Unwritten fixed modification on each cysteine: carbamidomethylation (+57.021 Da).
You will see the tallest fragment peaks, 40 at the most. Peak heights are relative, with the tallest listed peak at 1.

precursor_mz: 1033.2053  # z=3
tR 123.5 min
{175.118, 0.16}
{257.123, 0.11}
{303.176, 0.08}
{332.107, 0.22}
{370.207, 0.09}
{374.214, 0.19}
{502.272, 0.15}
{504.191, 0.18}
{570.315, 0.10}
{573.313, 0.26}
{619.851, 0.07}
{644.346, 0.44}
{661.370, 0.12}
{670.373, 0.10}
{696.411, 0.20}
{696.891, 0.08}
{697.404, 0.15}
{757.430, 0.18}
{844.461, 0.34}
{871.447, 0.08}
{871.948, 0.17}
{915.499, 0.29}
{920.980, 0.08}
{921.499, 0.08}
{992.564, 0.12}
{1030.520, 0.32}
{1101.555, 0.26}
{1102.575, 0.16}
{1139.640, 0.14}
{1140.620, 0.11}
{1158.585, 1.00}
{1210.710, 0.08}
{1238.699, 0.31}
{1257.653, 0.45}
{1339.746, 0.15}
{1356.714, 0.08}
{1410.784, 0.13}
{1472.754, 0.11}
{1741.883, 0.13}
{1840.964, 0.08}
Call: AGGALGLRPQAFVTASEDVVGADASIAAQAQR
Reliability: high
Next best: nothing close
Calculated mass: 3096.5952 Da
Precursor error: -0.4 ppm
Cleavages seen: 22 of 31
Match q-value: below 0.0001
From protein: Esterase, putative (SPO0733, Q5LVG9)
Observed mass: 3096.594 Da
Order taken from the database: A1-A4, G6-R8, P9-A11, S16-D18
Peak labels: 175.118: y1; 257.123: b4; 303.176: y2; 332.107: internal SED; 370.207: b5; 374.214: y3; 502.272: y4; 570.315: b12^2; 573.313: y5; 619.851: b13^2; 644.346: y6; 661.370: b14-H2O^2; 670.373: b14^2; 696.411: b8; 696.891: b15-H2O^2; 757.430: y7; 844.461: y8; 871.447: b18^2; 871.948: b18^2 13C; 915.499: y9; 920.980: b19^2; 992.564: b11; 1030.520: y10; 1101.555: y11; 1139.640: b12; 1158.585: y12; 1210.710: a13; 1238.699: b13; 1257.653: y13; 1339.746: b14; 1356.714: y14; 1410.784: b15; 1741.883: b18; 1840.964: b19

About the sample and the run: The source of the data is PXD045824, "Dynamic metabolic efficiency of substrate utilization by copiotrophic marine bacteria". The study's record names Alteromonas macleodii and Ruegeria pomeroyi DSS-3. Sample conditions: strain: DSS-3; material: cells; medium: acetate. The proteins were cleaved with trypsin. The instrument used was Orbitrap Fusion.